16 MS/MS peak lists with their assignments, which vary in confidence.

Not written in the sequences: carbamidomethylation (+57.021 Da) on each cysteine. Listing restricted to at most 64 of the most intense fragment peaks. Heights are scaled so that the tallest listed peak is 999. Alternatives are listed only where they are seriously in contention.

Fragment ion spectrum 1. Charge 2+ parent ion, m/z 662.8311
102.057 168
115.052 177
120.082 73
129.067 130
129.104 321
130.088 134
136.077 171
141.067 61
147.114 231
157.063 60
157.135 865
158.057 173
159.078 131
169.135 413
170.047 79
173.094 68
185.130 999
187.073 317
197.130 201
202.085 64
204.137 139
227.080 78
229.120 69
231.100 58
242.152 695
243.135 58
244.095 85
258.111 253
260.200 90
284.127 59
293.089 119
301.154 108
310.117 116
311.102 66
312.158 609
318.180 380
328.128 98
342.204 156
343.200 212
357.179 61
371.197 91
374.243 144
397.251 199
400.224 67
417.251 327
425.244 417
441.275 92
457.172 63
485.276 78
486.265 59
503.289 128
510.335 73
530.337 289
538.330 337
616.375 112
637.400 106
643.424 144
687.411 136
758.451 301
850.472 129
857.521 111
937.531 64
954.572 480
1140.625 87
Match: none found
Neutral mass: 1323.648 Da

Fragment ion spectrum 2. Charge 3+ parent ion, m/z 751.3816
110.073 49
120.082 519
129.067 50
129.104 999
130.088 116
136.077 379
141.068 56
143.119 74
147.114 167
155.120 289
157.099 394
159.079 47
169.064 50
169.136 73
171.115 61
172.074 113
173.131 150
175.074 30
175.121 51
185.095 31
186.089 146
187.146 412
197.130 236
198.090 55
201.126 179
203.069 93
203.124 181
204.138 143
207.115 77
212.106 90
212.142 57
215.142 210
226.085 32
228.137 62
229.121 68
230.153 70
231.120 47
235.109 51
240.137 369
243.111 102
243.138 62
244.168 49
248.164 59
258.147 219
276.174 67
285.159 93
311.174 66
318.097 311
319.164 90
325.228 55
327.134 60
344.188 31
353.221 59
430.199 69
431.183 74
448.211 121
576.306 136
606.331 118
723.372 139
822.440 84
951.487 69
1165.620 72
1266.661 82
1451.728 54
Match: [Acetyl]-LTISDDLGQTTLEVFKEDGK at M+1 - 0.85; else [Acetyl]-LTISDDLGQ[Deamidated]TTLEVFKEDGK - 0.15
Deamidation and a 13C precursor both add about 1 Da.
Calculated monoisotopic mass: 2250.1267 Da
Neutral mass: 2251.123 Da (M+1 peak)
Fragment annotation (best match):
- 147.114: y(1)
- 204.138: y(2)
- 319.164: y(3)
- 448.211: y(4)
- 576.306: y(5)
- 723.372: y(6)
- 822.440: y(7)
- 951.487: y(8)
- 1165.620: y(10)
- 1266.661: y(11)
- 1451.728: y(13)
- 129.104: y(1)-H2O
- 130.088: y(1)-NH3
- 430.199: y(4)-H2O
- 431.183: y(4)-NH3
- 318.097: internal-SDD
- 344.188: internal-TLE
- 120.082: F immonium

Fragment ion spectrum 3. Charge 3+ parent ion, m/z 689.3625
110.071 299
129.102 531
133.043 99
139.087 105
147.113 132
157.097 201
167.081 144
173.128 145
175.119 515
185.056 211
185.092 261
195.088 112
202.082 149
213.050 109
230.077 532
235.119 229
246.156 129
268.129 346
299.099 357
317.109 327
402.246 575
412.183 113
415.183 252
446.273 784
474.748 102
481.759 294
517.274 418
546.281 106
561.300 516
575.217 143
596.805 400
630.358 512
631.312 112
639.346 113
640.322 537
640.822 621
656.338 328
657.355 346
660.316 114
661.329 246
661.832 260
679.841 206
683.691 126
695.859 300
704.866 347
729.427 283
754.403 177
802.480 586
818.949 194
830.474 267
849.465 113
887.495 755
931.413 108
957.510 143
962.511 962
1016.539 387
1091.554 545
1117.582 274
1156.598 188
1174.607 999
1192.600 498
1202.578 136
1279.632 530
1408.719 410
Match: not identified
Neutral mass: 2065.066 Da

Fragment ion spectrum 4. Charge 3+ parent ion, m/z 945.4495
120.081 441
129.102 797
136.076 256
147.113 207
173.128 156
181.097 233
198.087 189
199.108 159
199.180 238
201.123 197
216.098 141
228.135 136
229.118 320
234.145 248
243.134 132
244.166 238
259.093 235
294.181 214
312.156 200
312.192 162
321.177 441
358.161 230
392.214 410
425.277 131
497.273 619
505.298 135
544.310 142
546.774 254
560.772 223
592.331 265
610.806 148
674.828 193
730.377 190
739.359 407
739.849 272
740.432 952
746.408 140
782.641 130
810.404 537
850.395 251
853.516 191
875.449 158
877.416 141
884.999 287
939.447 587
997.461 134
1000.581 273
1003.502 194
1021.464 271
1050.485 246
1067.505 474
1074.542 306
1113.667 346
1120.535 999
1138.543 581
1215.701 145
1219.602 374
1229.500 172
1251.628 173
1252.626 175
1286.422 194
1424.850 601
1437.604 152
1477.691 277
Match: unassigned
Neutral mass: 2833.327 Da

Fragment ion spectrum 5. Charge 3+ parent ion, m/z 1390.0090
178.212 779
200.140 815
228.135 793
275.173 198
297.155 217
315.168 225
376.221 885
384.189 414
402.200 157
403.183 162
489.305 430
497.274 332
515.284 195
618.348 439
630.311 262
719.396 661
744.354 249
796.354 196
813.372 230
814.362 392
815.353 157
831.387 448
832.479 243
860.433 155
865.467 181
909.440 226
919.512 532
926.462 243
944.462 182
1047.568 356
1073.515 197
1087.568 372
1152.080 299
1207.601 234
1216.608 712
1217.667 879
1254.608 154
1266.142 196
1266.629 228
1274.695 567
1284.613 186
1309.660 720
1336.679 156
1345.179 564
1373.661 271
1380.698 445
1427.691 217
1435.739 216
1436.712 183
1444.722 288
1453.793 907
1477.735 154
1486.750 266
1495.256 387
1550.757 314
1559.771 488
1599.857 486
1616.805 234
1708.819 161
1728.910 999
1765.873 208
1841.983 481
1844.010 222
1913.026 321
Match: no confident match
Neutral mass: 4167.005 Da

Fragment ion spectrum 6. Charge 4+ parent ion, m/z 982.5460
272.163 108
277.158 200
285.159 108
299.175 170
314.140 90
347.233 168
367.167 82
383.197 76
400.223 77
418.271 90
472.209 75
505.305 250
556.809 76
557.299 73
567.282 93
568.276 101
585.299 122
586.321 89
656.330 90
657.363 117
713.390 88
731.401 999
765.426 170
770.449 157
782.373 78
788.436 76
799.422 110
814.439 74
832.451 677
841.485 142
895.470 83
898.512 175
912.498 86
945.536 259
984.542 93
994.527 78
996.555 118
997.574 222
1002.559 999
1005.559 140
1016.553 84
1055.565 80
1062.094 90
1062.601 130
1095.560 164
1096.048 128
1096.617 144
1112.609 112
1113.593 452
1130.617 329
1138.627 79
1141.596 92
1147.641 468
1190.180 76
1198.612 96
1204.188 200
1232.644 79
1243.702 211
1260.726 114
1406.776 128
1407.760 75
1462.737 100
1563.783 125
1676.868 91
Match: no reliable match
Neutral mass: 3926.155 Da

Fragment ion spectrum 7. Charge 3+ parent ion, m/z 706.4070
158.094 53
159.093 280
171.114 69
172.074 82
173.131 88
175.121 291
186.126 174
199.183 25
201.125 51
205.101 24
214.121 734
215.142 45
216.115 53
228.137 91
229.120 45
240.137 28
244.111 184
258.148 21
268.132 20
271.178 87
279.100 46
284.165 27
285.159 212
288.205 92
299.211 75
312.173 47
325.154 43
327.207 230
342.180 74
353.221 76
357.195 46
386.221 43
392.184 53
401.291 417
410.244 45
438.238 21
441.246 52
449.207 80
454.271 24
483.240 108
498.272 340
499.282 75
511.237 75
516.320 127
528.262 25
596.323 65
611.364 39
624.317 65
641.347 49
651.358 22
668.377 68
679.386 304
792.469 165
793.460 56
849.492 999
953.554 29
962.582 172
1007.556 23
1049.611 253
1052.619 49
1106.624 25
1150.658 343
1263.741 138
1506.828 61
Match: [Acetyl]-GIIN[Deamidated]GLGWITSIGLYDILR - 0.90
Calculated monoisotopic mass: 2116.1568 Da
Neutral mass: 2116.199 Da
Fragment annotation:
- 175.121: y(1)
- 288.205: y(2)
- 401.291: y(3)
- 516.320: y(4)
- 679.386: y(5)
- 792.469: y(6)
- 849.492: y(7)
- 962.582: y(8)
- 1049.611: y(9)
- 1150.658: y(10)
- 1263.741: y(11)
- 1506.828: y(13)
- 441.246: b(4)
- 668.377: b(7)
- 158.094: y(1)-NH3
- 271.178: y(2)-NH3
- 171.114: internal-GL
- 173.131: internal-SI-CO
- 201.125: internal-SI
- 215.142: internal-IT
- 216.115: internal-GW-CO
- 228.137: internal-GLG
- 229.120: internal-IN[Deamidated]
- 240.137: internal-SIG-H2O
- 244.111: internal-GW
- 258.148: internal-SIG
- 279.100: internal-YD
- 357.195: internal-LGW
- 392.184: internal-LYD
- 449.207: internal-GLYD
- 159.093: W immonium
- 793.460: y(6) 13C

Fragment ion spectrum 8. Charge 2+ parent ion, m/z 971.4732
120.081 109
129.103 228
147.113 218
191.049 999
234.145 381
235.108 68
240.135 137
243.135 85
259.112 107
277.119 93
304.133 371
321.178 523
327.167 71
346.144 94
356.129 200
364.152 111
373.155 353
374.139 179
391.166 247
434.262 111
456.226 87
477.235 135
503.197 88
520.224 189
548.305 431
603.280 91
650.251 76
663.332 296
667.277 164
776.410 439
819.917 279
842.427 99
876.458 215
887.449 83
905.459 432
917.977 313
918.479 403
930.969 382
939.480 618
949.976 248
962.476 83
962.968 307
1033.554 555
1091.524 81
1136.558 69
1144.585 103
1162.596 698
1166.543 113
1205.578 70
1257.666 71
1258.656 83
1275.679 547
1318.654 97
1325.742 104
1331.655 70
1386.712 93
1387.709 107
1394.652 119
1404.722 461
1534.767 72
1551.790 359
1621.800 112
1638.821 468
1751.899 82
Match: [Acetyl]-M[Oxidation]ISFELEKEIDNLSSK at M+1 - 0.90
Calculated monoisotopic mass: 1939.9449 Da
Neutral mass: 1940.932 Da (M+1 peak)
Fragment annotation:
- 147.113: y(1)
- 234.145: y(2)
- 321.178: y(3)
- 434.262: y(4)
- 548.305: y(5)
- 663.332: y(6)
- 776.410: y(7)
- 905.459: y(8)
- 1033.554: y(9)
- 1162.596: y(10)
- 1275.679: y(11)
- 1404.722: y(12)
- 1551.790: y(13)
- 1638.821: y(14)
- 819.917: y(14)²⁺
- 1751.899: y(15)
- 876.458: y(15)²⁺
- 129.103: y(1)-H2O
- 887.449: y(8)-H2O
- 1144.585: y(10)-H2O
- 1257.666: y(11)-H2O
- 1258.656: y(11)-NH3
- 1386.712: y(12)-H2O
- 1387.709: y(12)-NH3
- 1534.767: y(13)-NH3
- 1621.800: y(14)-NH3
- 962.476: parent-NH3²⁺
- 235.108: internal-SF
- 243.135: internal-EL
- 259.112: internal-FE-H2O
- 277.119: internal-FE
- 346.144: internal-SFE-H2O
- 364.152: internal-SFE
- 477.235: internal-ISFE
- 120.081: F immonium
- 962.968: parent-NH3²⁺ 13C

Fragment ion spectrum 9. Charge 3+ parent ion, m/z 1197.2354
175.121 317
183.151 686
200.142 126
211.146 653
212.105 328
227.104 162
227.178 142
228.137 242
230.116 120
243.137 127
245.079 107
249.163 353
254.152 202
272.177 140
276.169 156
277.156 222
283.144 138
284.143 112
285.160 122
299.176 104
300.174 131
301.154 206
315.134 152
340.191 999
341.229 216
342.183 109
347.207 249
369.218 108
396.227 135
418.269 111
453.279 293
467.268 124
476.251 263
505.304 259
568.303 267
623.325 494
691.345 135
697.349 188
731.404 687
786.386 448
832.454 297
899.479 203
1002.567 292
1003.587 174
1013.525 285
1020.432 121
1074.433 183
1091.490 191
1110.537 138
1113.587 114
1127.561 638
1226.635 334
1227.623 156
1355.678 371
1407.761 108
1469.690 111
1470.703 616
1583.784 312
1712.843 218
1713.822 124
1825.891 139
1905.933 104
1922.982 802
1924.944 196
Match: YLNDAEANEAYIWIPLEIDEVNNLYFEATR at M+1 - 0.85
Calculated monoisotopic mass: 3587.7096 Da
Neutral mass: 3588.684 Da (M+1 peak)
Fragment annotation:
- 175.121: y(1)
- 276.169: y(2)
- 347.207: y(3)
- 476.251: y(4)
- 623.325: y(5)
- 786.386: y(6)
- 899.479: y(7)
- 1013.525: y(8)
- 1127.561: y(9)
- 1226.635: y(10)
- 1355.678: y(11)
- 1470.703: y(12)
- 1583.784: y(13)
- 1712.843: y(14)
- 1825.891: y(15)
- 1922.982: y(16)
- 277.156: b(2)
- 1020.432: b(9)
- 1091.490: b(10)
- 230.116: y(4)-NH3²⁺
- 1110.537: y(9)-NH3
- 1905.933: y(16)-NH3
- 1074.433: b(10)-NH3
- 249.163: a(2)
- 183.151: internal-IP-CO
- 200.142: internal-LN-CO
- 211.146: internal-IP
- 228.137: internal-LN
- 243.137: internal-LE
- 245.079: internal-DE
- 272.177: internal-IW-CO
- 300.174: internal-IW
- 315.134: internal-EAN
- 340.191: internal-PLE
- 342.183: internal-NNL
- 453.279: internal-IPLE
- 568.303: internal-PLEID
- 697.349: internal-PLEIDE
- 1227.623: y(10) 13C
- 1713.822: y(14) 13C

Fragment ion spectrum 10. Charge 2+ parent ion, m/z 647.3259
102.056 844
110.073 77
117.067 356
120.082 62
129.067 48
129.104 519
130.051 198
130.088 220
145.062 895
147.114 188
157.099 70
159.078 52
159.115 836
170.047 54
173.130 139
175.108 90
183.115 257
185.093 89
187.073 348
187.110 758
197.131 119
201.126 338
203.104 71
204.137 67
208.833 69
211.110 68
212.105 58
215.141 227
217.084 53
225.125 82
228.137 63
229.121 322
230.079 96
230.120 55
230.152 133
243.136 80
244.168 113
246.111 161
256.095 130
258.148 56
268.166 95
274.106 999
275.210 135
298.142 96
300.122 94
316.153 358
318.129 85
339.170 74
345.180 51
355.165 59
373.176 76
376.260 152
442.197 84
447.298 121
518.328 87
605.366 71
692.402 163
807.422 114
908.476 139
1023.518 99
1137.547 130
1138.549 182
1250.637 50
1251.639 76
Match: not identified
Neutral mass: 1292.637 Da

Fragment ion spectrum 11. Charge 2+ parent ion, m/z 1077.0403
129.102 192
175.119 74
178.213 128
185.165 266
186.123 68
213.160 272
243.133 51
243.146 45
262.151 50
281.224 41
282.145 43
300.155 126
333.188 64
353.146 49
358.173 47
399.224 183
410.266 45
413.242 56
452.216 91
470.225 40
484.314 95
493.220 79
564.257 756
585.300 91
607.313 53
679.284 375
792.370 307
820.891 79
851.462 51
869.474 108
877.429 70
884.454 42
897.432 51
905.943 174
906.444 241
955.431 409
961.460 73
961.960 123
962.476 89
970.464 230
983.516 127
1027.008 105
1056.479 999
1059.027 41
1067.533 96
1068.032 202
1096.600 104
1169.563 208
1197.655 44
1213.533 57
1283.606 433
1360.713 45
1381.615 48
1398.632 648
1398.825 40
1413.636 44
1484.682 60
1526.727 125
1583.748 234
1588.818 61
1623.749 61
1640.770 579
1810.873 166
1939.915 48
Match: VLEGLGGKDNITYIDACASR at M+1 - 0.99
Calculated monoisotopic mass: 2151.0630 Da
Neutral mass: 2152.066 Da (M+1 peak)
Fragment annotation:
- 175.119: y(1)
- 262.151: y(2)
- 333.188: y(3)
- 493.220: y(4)
- 564.257: y(5)
- 679.284: y(6)
- 792.370: y(7)
- 955.431: y(8)
- 1056.479: y(9)
- 1169.563: y(10)
- 1283.606: y(11)
- 1398.632: y(12)
- 1526.727: y(13)
- 1583.748: y(14)
- 1640.770: y(15)
- 820.891: y(15)²⁺
- 877.429: y(16)²⁺
- 1810.873: y(17)
- 905.943: y(17)²⁺
- 1939.915: y(18)
- 970.464: y(18)²⁺
- 1027.008: y(19)²⁺
- 213.160: b(2)
- 399.224: b(4)
- 869.474: b(9)
- 983.516: b(10)
- 1096.600: b(11)
- 1197.655: b(12)
- 1360.713: b(13)
- 1588.818: b(15)
- 1381.615: y(12)-NH3
- 1623.749: y(15)-NH3
- 897.432: y(17)-NH3²⁺
- 961.460: y(18)-H2O²⁺
- 851.462: b(9)-H2O
- 185.165: a(2)
- 1067.533: parent-H2O²⁺
- 1068.032: parent-NH3²⁺
- 186.123: internal-GK
- 243.133: internal-LE
- 243.146: internal-GGK
- 282.145: internal-LEG-H2O
- 300.155: internal-LEG
- 358.173: internal-KDN
- 413.242: internal-LEGL
- 906.444: y(17)²⁺ 13C
- 961.960: y(18)-H2O²⁺ 13C
- 962.476: y(18)-H2O²⁺ 13C2

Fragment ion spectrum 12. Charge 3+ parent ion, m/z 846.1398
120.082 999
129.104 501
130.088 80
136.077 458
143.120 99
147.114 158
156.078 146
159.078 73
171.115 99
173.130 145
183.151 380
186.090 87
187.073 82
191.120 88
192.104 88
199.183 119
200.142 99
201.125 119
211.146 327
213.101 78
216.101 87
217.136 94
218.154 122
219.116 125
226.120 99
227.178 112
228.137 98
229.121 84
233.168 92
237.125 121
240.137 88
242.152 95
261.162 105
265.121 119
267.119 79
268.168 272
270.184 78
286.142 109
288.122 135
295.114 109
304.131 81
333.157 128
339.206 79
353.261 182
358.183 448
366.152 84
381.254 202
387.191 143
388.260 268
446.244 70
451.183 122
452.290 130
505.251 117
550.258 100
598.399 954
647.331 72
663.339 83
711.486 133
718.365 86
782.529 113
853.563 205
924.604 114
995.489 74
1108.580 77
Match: YTGEVIFANLPLM[Oxidation]FAAAIPIGLAK - 0.99
Calculated monoisotopic mass: 2535.3811 Da
Neutral mass: 2535.398 Da
Fragment annotation:
- 147.114: y(1)
- 218.154: y(2)
- 388.260: y(4)
- 598.399: y(6)
- 711.486: y(7)
- 782.529: y(8)
- 853.563: y(9)
- 924.604: y(10)
- 265.121: b(2)
- 451.183: b(4)
- 550.258: b(5)
- 663.339: b(6)
- 995.489: b(9)
- 1108.580: b(10)
- 129.104: y(1)-H2O
- 130.088: y(1)-NH3
- 200.142: y(2)-H2O
- 201.125: y(2)-NH3
- 304.131: b(3)-H2O
- 237.125: a(2)
- 143.120: internal-IG-CO
- 159.078: internal-TG
- 171.115: internal-IG
- 183.151: internal-LP-CO
- 186.090: internal-AN
- 187.073: internal-GE
- 191.120: internal-FA-CO
- 211.146: internal-LP
- 219.116: internal-FA
- 228.137: internal-NL
- 229.121: internal-EV
- 233.168: internal-IF-CO
- 242.152: internal-GLA
- 261.162: internal-IF
- 267.119: internal-M[Oxidation]F-CO
- 268.168: internal-PIG
- 286.142: internal-GEV
- 288.122: internal-TGE
- 295.114: internal-M[Oxidation]F
- 333.157: internal-FAN
- 358.183: internal-PLM[Oxidation]
- 366.152: internal-M[Oxidation]FA
- 381.254: internal-IPIG
- 387.191: internal-TGEV
- 446.244: internal-IFAN
- 452.290: internal-PIGLA
- 505.251: internal-PLM[Oxidation]F
- 647.331: internal-PLM[Oxidation]FAA
- 120.082: F immonium
- 136.077: Y immonium

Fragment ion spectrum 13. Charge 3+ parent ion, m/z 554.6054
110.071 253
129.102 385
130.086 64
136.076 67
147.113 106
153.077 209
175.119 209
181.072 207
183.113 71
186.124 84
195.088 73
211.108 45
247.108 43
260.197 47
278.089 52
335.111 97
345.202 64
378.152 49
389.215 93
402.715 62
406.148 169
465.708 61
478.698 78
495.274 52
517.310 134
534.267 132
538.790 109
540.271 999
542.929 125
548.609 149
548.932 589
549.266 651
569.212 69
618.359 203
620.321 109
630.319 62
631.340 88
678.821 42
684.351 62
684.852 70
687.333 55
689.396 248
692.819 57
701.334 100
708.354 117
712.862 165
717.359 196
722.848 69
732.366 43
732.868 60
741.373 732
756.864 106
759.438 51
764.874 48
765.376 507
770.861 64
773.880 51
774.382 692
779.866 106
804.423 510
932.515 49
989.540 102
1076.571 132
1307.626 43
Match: [Acetyl]-HGGGAYSGKDATKVDR at M+1 - 0.99
Calculated monoisotopic mass: 1659.7965 Da
Neutral mass: 1660.794 Da (M+1 peak)
Fragment annotation:
- 175.119: y(1)
- 389.215: y(3)
- 517.310: y(4)
- 618.359: y(5)
- 689.396: y(6)
- 345.202: y(6)²⁺
- 804.423: y(7)
- 402.715: y(7)²⁺
- 932.515: y(8)
- 989.540: y(9)
- 495.274: y(9)²⁺
- 1076.571: y(10)
- 538.790: y(10)²⁺
- 620.321: y(11)²⁺
- 684.351: y(13)²⁺
- 712.862: y(14)²⁺
- 741.373: y(15)²⁺
- 732.366: y(15)-H2O²⁺
- 110.071: H immonium
- 136.076: Y immonium
- 684.852: y(13)²⁺ 13C
- 732.868: y(15)-H2O²⁺ 13C

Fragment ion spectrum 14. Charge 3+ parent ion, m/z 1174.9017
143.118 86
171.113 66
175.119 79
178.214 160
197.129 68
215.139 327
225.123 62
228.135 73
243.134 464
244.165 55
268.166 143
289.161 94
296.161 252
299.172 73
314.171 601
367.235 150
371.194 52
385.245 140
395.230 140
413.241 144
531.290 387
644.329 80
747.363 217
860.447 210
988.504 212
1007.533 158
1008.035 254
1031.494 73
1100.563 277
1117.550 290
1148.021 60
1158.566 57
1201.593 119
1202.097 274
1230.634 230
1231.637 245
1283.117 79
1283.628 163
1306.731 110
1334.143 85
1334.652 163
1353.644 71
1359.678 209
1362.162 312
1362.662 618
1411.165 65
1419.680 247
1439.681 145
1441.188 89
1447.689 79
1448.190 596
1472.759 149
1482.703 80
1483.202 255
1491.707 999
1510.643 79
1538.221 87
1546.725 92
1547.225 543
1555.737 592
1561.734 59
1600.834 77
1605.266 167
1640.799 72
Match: ELAVQSGN[Deamidated]GTYSDADRGSIQIEIEQLTDEINR - 0.95
Calculated monoisotopic mass: 3521.6758 Da
Neutral mass: 3521.683 Da
Fragment annotation:
- 175.119: y(1)
- 289.161: y(2)
- 531.290: y(4)
- 747.363: y(6)
- 860.447: y(7)
- 988.504: y(8)
- 1117.550: y(9)
- 1230.634: y(10)
- 1359.678: y(11)
- 1472.759: y(12)
- 1600.834: y(13)
- 1007.533: y(17)²⁺
- 1100.563: y(19)²⁺
- 1201.593: y(21)²⁺
- 1283.117: y(22)²⁺
- 1362.162: y(24)²⁺
- 1419.680: y(25)²⁺
- 1448.190: y(26)²⁺
- 1491.707: y(27)²⁺
- 1555.737: y(28)²⁺
- 1605.266: y(29)²⁺
- 1640.799: y(30)²⁺
- 243.134: b(2)
- 314.171: b(3)
- 413.241: b(4)
- 1353.644: y(24)-NH3²⁺
- 1411.165: y(25)-NH3²⁺
- 1439.681: y(26)-NH3²⁺
- 1482.703: y(27)-H2O²⁺
- 1483.202: y(27)-NH3²⁺
- 1546.725: y(28)-H2O²⁺
- 1547.225: y(28)-NH3²⁺
- 225.123: b(2)-H2O
- 296.161: b(3)-H2O
- 395.230: b(4)-H2O
- 215.139: a(2)
- 385.245: a(4)
- 143.118: internal-AV-CO
- 171.113: internal-AV
- 228.135: internal-VQ
- 299.172: internal-AVQ
- 371.194: internal-QIE
- 1008.035: y(17)²⁺ 13C
- 1202.097: y(21)²⁺ 13C
- 1231.637: y(10) 13C
- 1283.628: y(22)²⁺ 13C
- 1362.662: y(24)²⁺ 13C

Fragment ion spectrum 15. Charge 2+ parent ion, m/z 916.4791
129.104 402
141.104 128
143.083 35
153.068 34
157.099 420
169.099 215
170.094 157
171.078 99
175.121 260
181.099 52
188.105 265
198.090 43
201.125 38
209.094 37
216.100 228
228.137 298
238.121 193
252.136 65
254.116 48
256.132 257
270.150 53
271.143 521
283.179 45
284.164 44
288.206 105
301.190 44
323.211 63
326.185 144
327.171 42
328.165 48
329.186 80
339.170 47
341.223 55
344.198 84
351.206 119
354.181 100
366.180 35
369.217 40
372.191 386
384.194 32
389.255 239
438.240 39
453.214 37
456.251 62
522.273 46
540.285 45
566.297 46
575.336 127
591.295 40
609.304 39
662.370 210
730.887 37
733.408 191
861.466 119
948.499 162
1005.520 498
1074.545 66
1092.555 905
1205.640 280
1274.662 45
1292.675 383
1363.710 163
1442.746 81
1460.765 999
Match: [Acetyl]-IN[Deamidated]TPASLSGSQASWTLR - 0.90
Calculated monoisotopic mass: 1830.9112 Da
Neutral mass: 1830.944 Da
Fragment annotation:
- 175.121: y(1)
- 288.206: y(2)
- 389.255: y(3)
- 575.336: y(4)
- 662.370: y(5)
- 733.408: y(6)
- 861.466: y(7)
- 948.499: y(8)
- 1005.520: y(9)
- 1092.555: y(10)
- 1205.640: y(11)
- 1292.675: y(12)
- 1363.710: y(13)
- 1460.765: y(14)
- 730.887: y(14)²⁺
- 1074.545: y(10)-H2O
- 1274.662: y(12)-H2O
- 1442.746: y(14)-H2O
- 141.104: internal-PA-CO
- 169.099: internal-PA
- 188.105: internal-SQ-CO
- 198.090: internal-SQ-H2O
- 201.125: internal-SL
- 216.100: internal-SQ
- 238.121: internal-PAS-H2O
- 252.136: internal-TPA-H2O
- 256.132: internal-PAS
- 270.150: internal-TPA
- 369.217: internal-PASL
- 456.251: internal-PASLS

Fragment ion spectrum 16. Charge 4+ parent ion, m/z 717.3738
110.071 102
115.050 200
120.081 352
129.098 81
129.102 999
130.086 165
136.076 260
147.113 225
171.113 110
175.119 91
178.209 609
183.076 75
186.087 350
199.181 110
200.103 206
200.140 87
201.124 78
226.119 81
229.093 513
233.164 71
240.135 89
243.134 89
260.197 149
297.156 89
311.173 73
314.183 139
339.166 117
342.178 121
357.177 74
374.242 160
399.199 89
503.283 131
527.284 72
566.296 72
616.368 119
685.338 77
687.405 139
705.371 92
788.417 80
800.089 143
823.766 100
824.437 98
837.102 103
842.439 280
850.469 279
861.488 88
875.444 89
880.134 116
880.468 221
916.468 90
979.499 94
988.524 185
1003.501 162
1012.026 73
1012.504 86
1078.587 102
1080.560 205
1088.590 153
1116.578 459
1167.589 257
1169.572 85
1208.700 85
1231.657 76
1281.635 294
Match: [Acetyl]-AN[Deamidated]LGAFQNRLESIKNSTEYAIENLK - 0.95; else [Acetyl]-ANLGAFQNRLESIKNSTEYAIENLK at M+1 - 0.05
Deamidation and a 13C precursor both add about 1 Da.
Calculated monoisotopic mass: 2865.4509 Da
Neutral mass: 2865.466 Da
Fragment annotation (best match):
- 147.113: y(1)
- 260.197: y(2)
- 374.242: y(3)
- 503.283: y(4)
- 616.368: y(5)
- 687.405: y(6)
- 850.469: y(7)
- 1080.560: y(9)
- 1167.589: y(10)
- 1281.635: y(11)
- 705.371: y(12)²⁺
- 842.439: y(22)³⁺
- 880.134: y(23)³⁺
- 129.102: y(1)-H2O
- 130.086: y(1)-NH3
- 1116.578: y(19)-H2O²⁺
- 339.166: internal-IEN-H2O
- 357.177: internal-IEN
- 120.081: F immonium
- 136.076: Y immonium
- 880.468: y(23)³⁺ 13C

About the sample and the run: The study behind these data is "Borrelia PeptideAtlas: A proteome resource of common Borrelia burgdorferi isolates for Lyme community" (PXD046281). The sample analysed here came from Borreliella burgdorferi. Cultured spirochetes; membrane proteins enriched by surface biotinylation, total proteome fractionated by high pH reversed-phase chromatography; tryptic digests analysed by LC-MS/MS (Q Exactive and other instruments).